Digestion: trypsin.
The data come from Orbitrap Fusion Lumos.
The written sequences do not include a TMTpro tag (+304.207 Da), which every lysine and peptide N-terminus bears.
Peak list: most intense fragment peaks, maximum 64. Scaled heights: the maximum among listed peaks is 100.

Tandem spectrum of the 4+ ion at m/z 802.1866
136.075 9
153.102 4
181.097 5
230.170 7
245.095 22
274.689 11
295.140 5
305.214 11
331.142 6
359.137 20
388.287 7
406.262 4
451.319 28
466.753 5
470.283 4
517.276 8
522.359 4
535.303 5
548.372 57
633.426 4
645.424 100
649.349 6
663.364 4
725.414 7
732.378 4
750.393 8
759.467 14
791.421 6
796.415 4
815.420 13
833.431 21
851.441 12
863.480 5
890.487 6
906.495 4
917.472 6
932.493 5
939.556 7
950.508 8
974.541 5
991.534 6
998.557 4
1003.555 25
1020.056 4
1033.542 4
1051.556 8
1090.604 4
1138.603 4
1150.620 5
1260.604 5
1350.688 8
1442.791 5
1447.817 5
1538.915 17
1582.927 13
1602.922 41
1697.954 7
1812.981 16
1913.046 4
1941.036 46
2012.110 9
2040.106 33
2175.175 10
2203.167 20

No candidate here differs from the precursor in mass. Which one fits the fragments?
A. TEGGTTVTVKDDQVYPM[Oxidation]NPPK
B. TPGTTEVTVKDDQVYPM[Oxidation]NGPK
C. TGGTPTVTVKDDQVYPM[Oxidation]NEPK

Selected: A, TEGGTTVTVKDDQVYPM[Oxidation]NPPK. Matching b and y ions: 21 for A, 4 for B and 6 for C.

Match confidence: almost certain
Labelled peaks:
136.08 Y immonium
245.10 int PM[Oxidation]
274.69 y2++
305.21 tag ion
359.14 int PM[Oxidation]N
406.26 b1+
451.32 y1+
535.30 b2+
548.37 y2+
633.43 int TVK
645.42 y3+
649.35 b4+
663.36 int KDD
732.38 b5-H2O+
750.39 b5+
759.47 y4+
791.42 int KDDQ
833.43 b6-H2O+
851.44 b6+
906.50 y5+
932.49 b7-H2O+
939.56 y6-CH4SO+
950.51 b7+
1003.56 y6+
1033.54 b8-H2O+
1051.56 b8+
1150.62 b9+
1582.93 b10+
1697.95 b11+
1812.98 b12+
1913.05 a13+
1941.04 b13+
2012.11 a14+
2040.11 b14+
2175.18 a15+
2203.17 b15+